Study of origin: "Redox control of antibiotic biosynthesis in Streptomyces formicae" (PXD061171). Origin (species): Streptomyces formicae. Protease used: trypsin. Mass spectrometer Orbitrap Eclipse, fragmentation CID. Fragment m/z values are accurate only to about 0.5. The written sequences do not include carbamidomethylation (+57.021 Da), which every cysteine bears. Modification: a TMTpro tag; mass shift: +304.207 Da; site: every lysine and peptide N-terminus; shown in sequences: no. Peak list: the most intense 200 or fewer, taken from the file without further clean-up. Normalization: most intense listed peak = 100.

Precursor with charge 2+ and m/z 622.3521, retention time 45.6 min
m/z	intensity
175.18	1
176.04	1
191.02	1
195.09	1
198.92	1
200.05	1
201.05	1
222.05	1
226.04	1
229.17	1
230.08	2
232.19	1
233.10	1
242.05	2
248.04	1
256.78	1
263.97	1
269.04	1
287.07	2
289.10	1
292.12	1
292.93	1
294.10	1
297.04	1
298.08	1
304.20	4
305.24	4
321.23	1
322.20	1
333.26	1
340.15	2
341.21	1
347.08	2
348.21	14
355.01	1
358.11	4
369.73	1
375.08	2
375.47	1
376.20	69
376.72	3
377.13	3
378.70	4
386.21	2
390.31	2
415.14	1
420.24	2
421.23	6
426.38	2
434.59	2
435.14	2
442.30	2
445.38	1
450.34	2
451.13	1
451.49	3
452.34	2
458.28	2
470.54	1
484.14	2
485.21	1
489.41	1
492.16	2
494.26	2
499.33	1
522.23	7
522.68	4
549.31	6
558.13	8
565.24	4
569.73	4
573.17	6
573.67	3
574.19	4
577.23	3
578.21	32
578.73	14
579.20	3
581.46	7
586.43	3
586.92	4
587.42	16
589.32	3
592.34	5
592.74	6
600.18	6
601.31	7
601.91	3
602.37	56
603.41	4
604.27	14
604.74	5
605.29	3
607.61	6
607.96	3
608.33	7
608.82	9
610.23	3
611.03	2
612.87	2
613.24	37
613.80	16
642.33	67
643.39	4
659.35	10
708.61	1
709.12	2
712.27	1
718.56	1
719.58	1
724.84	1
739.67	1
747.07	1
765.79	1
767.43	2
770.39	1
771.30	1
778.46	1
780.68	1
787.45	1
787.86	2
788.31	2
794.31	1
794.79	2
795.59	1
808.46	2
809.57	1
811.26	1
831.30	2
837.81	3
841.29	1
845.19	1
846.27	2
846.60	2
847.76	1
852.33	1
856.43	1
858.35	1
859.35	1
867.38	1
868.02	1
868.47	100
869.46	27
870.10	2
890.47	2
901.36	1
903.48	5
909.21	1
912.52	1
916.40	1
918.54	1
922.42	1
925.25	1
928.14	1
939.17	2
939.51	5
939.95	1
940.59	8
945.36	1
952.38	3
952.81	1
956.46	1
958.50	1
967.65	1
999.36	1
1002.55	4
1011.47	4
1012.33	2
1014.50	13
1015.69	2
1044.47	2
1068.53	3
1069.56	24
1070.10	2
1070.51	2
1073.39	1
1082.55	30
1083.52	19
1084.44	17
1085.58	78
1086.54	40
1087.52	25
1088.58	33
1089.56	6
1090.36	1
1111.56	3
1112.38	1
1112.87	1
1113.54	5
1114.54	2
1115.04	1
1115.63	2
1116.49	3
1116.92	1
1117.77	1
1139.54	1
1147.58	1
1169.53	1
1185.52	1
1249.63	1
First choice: APEGPIAER - moderate, 65%; APEGPLAER - very weak, 30%
The sequence fits with Ile and with Leu.
Measured neutral mass: 1242.690 Da
Fragment assignments, taking the likeliest candidate: 868.47 [y8], 376.20 [b1], 642.33 [y6], 602.37 [b3], 613.24 [parent-H2O++], 1069.56 [b8], 348.21 [a1], 659.35 [b4], 940.59 [b7], 358.11 [y3-NH3], 304.20 [y2], 603.41 [b3 isotope], 643.39 [y6 isotope], 287.07 [y2-NH3], 386.21 [y7++]